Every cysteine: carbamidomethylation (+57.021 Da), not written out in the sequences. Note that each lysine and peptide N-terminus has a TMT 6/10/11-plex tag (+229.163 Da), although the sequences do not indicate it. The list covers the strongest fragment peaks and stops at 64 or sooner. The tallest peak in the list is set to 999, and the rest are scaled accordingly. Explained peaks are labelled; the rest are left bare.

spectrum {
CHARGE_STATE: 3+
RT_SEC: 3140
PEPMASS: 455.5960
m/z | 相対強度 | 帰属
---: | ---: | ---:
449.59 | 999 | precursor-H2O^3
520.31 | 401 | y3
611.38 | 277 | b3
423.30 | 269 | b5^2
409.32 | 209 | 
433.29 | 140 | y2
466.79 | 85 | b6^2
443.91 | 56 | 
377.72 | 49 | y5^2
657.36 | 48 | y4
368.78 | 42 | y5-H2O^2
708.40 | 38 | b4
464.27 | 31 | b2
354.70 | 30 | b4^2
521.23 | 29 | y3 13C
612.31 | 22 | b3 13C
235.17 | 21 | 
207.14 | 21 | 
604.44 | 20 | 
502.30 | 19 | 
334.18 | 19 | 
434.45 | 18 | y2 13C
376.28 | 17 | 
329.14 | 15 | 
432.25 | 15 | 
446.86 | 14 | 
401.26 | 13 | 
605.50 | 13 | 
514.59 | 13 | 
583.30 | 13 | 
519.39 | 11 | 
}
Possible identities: {"SFFPHSGK": 0.99}
Precursor mass error: +0.6 ppm
Cleavages seen: 5 of 7
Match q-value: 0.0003
Neutral mass: 1363.766 Da

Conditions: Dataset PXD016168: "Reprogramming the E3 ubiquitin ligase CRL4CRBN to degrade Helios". The origin of the sample is Homo sapiens. Sample conditions: run type: fraction series; strain: Jurkat; material: cells; health: T-cell acute lymphoblastic leukemia cell line; time: 4 hours; tmt channels: vehicle (DMSO) x3, ALV1 1 µM, ALV2 1 µM; fraction: 7. The digestion used trypsin. Acquisition: CID on Orbitrap Fusion Lumos. Low-resolution MS/MS; allow 0.5 m/z on fragment masses.